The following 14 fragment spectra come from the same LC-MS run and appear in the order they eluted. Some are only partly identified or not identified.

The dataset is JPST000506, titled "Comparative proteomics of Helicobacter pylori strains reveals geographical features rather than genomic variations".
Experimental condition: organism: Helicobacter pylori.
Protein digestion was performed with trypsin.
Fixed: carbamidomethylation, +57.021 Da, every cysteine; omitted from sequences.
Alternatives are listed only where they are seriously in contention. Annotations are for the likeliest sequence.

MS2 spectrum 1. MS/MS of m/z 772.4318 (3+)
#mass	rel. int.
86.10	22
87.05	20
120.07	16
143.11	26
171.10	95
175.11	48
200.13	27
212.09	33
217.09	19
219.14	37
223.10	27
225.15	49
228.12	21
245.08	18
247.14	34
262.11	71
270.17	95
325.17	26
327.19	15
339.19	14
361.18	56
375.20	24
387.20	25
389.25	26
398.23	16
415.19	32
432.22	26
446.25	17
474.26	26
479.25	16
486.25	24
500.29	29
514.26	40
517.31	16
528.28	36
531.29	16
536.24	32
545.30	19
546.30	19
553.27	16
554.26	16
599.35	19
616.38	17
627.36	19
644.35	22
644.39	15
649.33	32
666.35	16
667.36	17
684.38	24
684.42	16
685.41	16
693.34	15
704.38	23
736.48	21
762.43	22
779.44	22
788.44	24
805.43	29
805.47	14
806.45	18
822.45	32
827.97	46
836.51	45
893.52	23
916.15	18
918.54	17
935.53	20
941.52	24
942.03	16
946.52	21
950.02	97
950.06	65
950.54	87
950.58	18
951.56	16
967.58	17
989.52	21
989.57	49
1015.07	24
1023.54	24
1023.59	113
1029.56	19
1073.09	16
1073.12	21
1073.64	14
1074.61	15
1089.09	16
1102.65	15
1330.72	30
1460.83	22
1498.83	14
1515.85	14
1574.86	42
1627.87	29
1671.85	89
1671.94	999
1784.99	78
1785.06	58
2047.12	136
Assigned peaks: 822.45: y6+; 935.53: y7+; 1460.83: y12+; 1574.86: y13+; 1671.94: y14+; 1784.99: y15+; 950.02: y16++; 1023.59: y17++; 1073.09: y18++; 270.17: b3+; 531.29: b5+; 644.39: b6+; 704.38: y5-NH3+; 805.43: y6-NH3+; 989.57: y8-NH3+; 1102.65: y9-NH3+; 1330.72: y11-NH3+; 779.44: y13-NH3++; 827.97: y14-NH3++; 941.52: y16-NH3++; 1015.07: y17-NH3++; 514.26: b5-NH3+; 627.36: b6-NH3+; 950.54: b9-H2O+; 553.27: PNLNN internal; 666.35: PNLNNL internal; 86.10: imm. L/I
Potential peptides:
1) VAVFNLPNLNNLAITNYIRR, probability 45%
2) VAVFNLPNLNNLAITNYLRR, probability 45%
I/L variants: identical fragment masses.

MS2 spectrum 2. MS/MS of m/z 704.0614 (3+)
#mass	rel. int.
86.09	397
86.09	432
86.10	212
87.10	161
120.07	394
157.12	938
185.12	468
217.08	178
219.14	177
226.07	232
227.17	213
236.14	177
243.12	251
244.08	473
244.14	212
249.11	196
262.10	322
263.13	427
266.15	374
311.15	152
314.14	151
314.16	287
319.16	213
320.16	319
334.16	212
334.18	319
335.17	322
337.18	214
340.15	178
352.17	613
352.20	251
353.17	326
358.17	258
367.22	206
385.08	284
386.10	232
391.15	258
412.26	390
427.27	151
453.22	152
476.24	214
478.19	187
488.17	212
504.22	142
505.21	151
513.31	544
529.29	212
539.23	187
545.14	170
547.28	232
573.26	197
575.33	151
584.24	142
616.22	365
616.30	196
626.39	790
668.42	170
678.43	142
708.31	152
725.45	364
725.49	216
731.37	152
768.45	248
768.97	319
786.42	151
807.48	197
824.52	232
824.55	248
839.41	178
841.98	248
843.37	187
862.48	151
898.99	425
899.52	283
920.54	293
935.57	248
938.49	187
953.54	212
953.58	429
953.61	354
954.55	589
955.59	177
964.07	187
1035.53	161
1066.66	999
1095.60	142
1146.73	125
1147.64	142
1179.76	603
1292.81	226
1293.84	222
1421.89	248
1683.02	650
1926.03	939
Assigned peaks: 412.26: y3+; 513.31: y4+; 626.39: y5+; 725.45: y6+; 824.52: y7+; 953.58: y8+; 1066.66: y9+; 1179.76: y10+; 1292.81: y11+; 1421.89: y12+; 768.45: y13++; 1683.02: y14+; 841.98: y14++; 898.99: y15++; 1926.03: y16+; 807.48: y7-NH3+; 935.57: y8-H2O+; 954.55: y16-H2O++; 352.20: LTH internal; 86.09: imm. L/I
Potential peptides:
1) ALENFNELLIEVVLTHKK, probability 99%

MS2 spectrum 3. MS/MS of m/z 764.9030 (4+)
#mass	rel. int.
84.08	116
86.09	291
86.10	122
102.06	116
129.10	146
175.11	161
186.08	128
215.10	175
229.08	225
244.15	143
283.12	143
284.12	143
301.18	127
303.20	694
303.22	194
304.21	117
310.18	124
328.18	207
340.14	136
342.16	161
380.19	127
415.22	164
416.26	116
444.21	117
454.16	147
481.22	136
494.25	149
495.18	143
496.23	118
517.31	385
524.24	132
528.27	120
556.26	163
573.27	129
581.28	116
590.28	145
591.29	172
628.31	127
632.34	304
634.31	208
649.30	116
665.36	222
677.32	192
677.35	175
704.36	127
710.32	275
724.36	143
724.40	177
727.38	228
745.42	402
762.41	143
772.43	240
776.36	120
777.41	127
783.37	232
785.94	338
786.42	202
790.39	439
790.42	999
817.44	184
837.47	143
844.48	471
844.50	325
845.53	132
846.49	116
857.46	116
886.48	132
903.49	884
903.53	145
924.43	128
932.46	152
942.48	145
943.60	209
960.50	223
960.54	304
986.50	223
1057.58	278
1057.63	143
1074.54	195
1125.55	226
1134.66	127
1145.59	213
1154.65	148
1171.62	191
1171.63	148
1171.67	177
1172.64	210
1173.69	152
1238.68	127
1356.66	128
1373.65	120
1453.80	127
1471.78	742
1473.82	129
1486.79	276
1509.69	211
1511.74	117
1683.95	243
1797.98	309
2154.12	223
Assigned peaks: 303.22: y2+; 517.31: y4+; 632.34: y5+; 745.42: y6+; 844.48: y7+; 1057.58: y9+; 1171.63: y10+; 1471.78: y13+; 785.94: y14++; 1683.95: y15+; 1797.98: y16+; 2154.12: y20+; 590.28: b5+; 677.32: b6+; 790.42: b7+; 903.49: b8+; 960.50: b9+; 1074.54: b10+; 1145.59: b11+; 1486.79: b14+; 1453.80: y13-H2O+; 777.41: y14-NH3++; 573.27: b5-NH3+; 886.48: b8-NH3+; 1356.66: b13-NH3+; 762.41: a7+; 86.10: imm. L/I; 1172.64: y10+ M+1
Potential peptides:
1) KAQFDSLIGNANNLVSNVNNVVLDVDKR, probability 99%

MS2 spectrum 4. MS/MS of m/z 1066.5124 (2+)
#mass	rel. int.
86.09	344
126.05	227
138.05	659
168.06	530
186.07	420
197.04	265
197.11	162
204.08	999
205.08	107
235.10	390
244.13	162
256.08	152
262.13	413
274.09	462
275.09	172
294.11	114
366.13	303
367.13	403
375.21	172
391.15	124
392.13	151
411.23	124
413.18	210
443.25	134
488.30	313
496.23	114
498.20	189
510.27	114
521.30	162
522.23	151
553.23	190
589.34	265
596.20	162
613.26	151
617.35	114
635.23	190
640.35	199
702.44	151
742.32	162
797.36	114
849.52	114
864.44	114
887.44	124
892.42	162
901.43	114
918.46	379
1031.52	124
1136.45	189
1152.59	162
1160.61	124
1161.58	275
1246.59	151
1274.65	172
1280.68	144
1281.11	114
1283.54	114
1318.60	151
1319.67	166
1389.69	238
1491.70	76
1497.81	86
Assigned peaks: 488.30: y4+; 702.44: y6+; 849.52: y7+; 635.23: b5+; 1136.45: b9+; 244.13: y2-H2O+
Potential peptides:
1) DFNEEEKEDFFITLIDK, probability 90%

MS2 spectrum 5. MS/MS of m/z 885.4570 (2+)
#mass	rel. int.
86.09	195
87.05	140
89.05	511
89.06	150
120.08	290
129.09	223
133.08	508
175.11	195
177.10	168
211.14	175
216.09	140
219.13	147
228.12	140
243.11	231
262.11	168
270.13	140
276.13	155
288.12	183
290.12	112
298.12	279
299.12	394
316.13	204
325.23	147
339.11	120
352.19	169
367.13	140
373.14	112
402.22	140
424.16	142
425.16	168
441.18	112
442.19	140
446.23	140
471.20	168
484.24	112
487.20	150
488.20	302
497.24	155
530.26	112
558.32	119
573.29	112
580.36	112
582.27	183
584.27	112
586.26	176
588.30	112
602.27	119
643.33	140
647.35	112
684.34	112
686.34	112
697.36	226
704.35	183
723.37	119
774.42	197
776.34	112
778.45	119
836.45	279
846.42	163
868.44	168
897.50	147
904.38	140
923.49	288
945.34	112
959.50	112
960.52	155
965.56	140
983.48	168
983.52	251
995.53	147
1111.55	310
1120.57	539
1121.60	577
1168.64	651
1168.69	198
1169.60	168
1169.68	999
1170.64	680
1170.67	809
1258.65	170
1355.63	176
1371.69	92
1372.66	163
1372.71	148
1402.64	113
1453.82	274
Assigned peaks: 723.37: y6+; 836.45: y7+; 983.52: y8+; 1258.65: y10+; 1372.71: y11+; 120.08: imm. F
Potential peptides:
1) LNVANFQFLFNMGVR, probability 55%
2) INVANFQFLFNMGVR, probability 35%
I/L variants: identical fragment masses.

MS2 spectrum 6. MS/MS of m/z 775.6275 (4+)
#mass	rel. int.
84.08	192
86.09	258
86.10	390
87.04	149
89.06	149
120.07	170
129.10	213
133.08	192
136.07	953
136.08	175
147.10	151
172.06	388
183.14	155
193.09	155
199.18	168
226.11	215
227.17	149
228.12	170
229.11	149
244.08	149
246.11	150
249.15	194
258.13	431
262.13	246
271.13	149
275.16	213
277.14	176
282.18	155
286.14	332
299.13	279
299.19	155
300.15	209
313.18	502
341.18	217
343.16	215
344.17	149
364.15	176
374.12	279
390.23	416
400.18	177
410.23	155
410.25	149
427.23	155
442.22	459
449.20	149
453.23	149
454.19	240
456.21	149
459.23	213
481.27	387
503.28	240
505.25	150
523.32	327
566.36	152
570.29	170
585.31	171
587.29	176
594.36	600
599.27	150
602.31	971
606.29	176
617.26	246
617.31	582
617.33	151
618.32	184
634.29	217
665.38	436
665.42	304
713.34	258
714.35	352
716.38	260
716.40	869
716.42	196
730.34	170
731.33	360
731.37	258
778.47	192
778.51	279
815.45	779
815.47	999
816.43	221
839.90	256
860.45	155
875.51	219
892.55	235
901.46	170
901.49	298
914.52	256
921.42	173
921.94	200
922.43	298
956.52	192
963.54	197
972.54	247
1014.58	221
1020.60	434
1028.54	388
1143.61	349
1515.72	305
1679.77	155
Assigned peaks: 390.23: y3+; 505.25: y4+; 602.31: y5+; 731.37: y6+; 901.46: y8+; 1515.72: y14+; 839.90: y15++; 921.42: y16++; 400.18: b4+; 634.29: b6+; 860.45: b8+; 713.34: y6-H2O+; 442.22: y8-H2O++; 454.19: b5-NH3+; 617.26: b6-NH3+; 730.34: b7-NH3+; 956.52: b9-NH3+; 606.29: a6+; 86.10: imm. L/I
Potential peptides:
1) GNVEAYILLGDIYYSGNDQLGIEPDKDK, probability 45%
2) GNVEAYIILGDIYYSGNDQLGIEPDKDK, probability 45%
I/L variants: identical fragment masses.
Likely co-fragmented peptide: APLAQIAINAGYDGGVVVNEVQK, charge 3, m/z 776.08; its peaks: 481.27: b5+; 503.28: y4+; 594.36: b6+; 914.52: y8+

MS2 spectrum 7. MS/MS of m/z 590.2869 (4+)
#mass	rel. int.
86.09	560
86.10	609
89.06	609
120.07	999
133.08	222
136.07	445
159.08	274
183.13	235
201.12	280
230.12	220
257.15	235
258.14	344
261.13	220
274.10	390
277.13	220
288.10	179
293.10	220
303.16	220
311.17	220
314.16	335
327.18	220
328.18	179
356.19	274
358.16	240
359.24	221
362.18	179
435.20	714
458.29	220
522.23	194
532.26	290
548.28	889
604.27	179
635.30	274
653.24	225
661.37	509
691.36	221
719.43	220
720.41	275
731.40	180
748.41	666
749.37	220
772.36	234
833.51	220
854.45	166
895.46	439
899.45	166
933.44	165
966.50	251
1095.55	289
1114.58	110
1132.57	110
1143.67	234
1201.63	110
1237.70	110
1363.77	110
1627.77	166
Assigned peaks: 435.20: y3+; 548.28: y4+; 661.37: y5+; 748.41: y6+; 895.46: y7+; 966.50: y8+; 1095.55: y9+; 635.30: b6+; 274.10: ASD internal; 358.16: DLE internal; 86.10: imm. L/I; 136.07: imm. Y
Potential peptides:
1) AIYESASDLEALEAFSLLCQK, probability 55%
2) AIYESASDIEALEAFSLLCQK, probability 35%
I/L variants: identical fragment masses.

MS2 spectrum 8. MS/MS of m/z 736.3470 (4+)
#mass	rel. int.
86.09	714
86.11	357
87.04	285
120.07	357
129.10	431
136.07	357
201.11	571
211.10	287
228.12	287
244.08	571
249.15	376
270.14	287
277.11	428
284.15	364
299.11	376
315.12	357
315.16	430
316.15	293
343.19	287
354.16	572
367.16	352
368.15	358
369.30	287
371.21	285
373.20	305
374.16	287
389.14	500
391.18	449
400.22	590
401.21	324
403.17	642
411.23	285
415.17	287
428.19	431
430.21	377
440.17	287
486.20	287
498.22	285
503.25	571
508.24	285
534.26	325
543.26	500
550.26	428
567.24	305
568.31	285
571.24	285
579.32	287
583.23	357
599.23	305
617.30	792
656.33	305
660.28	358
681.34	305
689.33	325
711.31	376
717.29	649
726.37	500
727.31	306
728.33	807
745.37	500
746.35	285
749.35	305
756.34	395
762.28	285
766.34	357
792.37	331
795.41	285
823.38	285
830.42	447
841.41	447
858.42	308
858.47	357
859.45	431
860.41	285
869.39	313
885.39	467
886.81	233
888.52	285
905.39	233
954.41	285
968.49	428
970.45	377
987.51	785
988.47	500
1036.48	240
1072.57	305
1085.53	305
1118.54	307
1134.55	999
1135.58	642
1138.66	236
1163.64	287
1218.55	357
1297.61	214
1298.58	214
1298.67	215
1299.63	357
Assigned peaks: 503.25: y4+; 617.30: y5+; 1134.55: y9+; 1297.61: y10+; 717.29: b7+; 1218.55: b12+; 728.33: y6-NH3+; 841.41: y7-NH3+; 970.45: y8-NH3+; 968.49: y16-NH3++; 885.39: b9-H2O+
Potential peptides:
1) AGDAICEVSSIDLSNLYFELQNNQNK, probability 60%

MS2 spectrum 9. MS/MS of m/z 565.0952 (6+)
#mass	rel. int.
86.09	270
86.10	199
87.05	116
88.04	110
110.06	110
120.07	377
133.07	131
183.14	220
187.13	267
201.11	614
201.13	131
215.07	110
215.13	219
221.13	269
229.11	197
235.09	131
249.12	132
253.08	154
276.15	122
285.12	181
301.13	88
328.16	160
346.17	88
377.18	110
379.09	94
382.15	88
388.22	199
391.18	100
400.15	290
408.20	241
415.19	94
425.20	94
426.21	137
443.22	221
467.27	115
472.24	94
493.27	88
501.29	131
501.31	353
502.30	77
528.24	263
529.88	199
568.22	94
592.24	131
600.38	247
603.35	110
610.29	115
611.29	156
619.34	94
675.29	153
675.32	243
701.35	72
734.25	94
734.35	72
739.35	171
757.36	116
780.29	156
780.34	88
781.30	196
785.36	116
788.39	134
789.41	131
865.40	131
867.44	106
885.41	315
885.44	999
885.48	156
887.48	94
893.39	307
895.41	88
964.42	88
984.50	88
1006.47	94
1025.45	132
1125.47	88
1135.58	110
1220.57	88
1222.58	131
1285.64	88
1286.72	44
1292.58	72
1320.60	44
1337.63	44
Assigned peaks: 391.18: y3+; 528.24: y4+; 675.32: y5+; 788.39: y6+; 885.44: y7+; 443.22: y7++; 984.50: y8+; 867.44: y7-H2O+
Potential peptides:
1) DIFTNNDCAIGNVHPCDIMTLVPIFHDEK, probability 60%

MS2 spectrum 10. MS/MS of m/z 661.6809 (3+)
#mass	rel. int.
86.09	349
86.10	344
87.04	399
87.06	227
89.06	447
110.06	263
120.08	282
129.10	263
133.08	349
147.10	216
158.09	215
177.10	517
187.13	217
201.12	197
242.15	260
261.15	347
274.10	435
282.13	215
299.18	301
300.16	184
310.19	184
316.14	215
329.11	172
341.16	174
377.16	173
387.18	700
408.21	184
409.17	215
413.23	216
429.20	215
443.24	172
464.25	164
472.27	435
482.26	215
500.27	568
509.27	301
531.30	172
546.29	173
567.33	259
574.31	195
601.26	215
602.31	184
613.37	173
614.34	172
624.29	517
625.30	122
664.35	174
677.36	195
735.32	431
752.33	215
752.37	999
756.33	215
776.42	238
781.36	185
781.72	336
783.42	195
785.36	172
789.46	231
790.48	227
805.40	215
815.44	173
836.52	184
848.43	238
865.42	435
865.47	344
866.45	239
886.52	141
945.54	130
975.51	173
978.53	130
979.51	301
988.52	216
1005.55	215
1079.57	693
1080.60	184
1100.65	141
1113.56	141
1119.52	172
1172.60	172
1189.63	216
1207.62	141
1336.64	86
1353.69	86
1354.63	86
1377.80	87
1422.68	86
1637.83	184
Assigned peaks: 261.15: y3+; 408.21: y4+; 509.27: y5+; 624.29: y6+; 752.37: y7+; 865.42: y8+; 978.53: y9+; 1079.57: y10+; 1207.62: y11+; 201.12: b2+; 387.18: b4+; 500.27: b5+; 776.42: b7+; 735.32: y7-NH3+; 848.43: y8-NH3+; 1189.63: y11-H2O+; 1353.69: y12-NH3+; 482.26: b5-H2O+; 988.52: b9-NH3+; 472.27: a5+
Potential peptides:
1) LSDALLYQTLLQDTFGGK, probability 99%

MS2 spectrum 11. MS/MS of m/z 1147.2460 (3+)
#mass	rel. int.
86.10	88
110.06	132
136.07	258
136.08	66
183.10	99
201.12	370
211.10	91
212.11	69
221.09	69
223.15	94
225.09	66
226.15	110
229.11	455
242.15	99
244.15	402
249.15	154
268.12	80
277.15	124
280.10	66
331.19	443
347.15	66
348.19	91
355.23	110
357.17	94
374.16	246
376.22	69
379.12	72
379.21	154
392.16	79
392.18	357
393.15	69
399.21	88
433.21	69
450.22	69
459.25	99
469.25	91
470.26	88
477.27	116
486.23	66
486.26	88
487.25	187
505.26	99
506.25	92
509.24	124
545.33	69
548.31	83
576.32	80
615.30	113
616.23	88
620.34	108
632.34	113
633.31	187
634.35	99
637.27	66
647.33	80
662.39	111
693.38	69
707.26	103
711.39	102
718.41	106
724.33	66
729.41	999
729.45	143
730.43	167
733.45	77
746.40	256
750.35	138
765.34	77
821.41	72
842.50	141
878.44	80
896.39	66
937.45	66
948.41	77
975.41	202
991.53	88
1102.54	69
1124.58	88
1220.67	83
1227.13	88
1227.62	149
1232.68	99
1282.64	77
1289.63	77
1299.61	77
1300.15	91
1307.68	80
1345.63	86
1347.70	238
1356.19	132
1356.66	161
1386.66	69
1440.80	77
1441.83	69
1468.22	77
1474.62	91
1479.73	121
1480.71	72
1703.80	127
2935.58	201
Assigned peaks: 331.19: y3+; 545.33: y5+; 729.41: y7+; 842.50: y8+; 1307.68: y12+; 1479.73: y14+; 1703.80: y16+; 937.45: y18++; 1468.22: y28++; 392.18: b3+; 505.26: b4+; 633.31: b6+; 746.40: b7+; 1124.58: b10+; 1299.61: b24++; 1289.63: y12-H2O+; 487.25: b4-H2O+; 615.30: b6-H2O+; 1220.67: b11-NH3+; 718.41: a7+; 355.23: ILQ internal; 86.10: imm. L/I
Potential peptides:
1) EVYIAGILQHIEEAGIHSGDSACFIPSTLSPK, probability 90%

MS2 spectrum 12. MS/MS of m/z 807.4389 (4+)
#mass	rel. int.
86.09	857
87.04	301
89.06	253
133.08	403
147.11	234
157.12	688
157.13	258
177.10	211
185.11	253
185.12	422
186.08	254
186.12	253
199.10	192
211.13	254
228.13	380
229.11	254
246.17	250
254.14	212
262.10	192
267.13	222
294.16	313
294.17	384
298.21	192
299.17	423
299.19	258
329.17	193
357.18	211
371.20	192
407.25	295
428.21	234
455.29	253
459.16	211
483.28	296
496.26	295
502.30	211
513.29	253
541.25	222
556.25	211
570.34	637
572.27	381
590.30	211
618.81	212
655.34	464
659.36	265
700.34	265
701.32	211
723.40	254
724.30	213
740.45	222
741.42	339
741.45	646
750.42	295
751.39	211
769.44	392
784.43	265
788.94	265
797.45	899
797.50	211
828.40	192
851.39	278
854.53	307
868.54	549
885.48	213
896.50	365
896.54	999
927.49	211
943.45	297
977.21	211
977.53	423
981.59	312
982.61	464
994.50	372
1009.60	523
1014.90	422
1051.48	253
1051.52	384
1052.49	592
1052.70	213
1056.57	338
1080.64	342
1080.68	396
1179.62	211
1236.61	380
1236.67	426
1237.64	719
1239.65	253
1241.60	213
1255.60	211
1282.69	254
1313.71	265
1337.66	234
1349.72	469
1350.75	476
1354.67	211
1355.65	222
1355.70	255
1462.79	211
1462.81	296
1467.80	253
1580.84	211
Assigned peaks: 750.42: y6+; 1051.52: y9+; 1179.62: y10+; 590.30: y10++; 1236.61: y11+; 618.81: y11++; 1349.72: y12+; 1462.79: y13+; 1014.90: y27+++; 298.21: b3+; 1080.64: b10+; 723.40: y13-NH3++; 157.13: a2+
Potential peptides:
1) AILNALENLKDDEVLLILGKGDENTQIFK, probability 90%

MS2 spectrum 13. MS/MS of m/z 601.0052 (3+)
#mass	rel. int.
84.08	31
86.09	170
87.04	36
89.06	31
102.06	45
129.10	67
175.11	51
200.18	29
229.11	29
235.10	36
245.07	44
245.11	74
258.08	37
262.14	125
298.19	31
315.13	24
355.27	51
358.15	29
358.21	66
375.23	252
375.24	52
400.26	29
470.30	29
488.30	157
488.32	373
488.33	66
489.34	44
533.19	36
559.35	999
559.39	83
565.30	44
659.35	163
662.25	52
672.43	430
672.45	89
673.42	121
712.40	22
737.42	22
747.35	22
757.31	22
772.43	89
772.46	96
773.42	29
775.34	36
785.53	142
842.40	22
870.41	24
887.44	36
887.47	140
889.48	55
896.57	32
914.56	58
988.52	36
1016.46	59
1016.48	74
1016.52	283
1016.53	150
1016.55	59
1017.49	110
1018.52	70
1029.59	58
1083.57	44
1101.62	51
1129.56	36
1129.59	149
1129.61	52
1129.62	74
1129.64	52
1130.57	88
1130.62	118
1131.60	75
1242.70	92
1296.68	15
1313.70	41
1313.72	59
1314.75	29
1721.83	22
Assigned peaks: 375.24: y3+; 488.32: y4+; 559.35: y5+; 672.43: y6+; 785.53: y7+; 914.56: y8+; 1029.59: y9+; 355.27: b3+; 659.35: b6+; 772.43: b7+; 887.47: b8+; 1016.52: b9+; 1129.59: b10+; 565.30: b10++; 1313.72: b12+; 358.21: y3-NH3+; 470.30: y4-H2O+; 896.57: y8-H2O+; 1296.68: b12-NH3+; 86.09: imm. L/I; 102.06: imm. E
Potential peptides:
1) KLISCGIDELLALISR, probability 99%

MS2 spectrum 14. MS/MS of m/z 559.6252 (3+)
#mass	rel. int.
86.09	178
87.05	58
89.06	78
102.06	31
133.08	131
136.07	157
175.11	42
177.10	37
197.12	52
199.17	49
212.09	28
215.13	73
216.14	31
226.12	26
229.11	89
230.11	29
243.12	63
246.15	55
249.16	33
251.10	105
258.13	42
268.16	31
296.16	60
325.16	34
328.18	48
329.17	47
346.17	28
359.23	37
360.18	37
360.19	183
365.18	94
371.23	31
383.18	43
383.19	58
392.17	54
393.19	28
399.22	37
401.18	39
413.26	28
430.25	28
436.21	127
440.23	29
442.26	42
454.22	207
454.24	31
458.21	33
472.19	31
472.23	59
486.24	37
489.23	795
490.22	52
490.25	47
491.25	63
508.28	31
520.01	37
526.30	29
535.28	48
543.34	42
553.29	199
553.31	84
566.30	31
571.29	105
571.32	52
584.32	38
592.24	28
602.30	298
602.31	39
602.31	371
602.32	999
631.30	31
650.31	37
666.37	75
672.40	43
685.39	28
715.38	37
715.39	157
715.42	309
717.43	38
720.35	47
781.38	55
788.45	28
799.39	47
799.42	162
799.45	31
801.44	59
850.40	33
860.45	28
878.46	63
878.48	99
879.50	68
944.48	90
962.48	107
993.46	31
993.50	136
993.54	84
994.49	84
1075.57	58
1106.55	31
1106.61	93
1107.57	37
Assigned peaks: 489.23: y4+; 602.32: y5+; 715.42: y6+; 878.48: y7+; 993.50: y8+; 799.42: b8+; 962.48: b9+; 1075.57: b10+; 584.32: y5-H2O+; 860.45: y7-H2O+; 296.16: b3-H2O+; 383.19: b4-H2O+; 944.48: b9-H2O+; 371.23: SAVI internal
Potential peptides:
1) ELASAVIDYLLENAR, probability 90%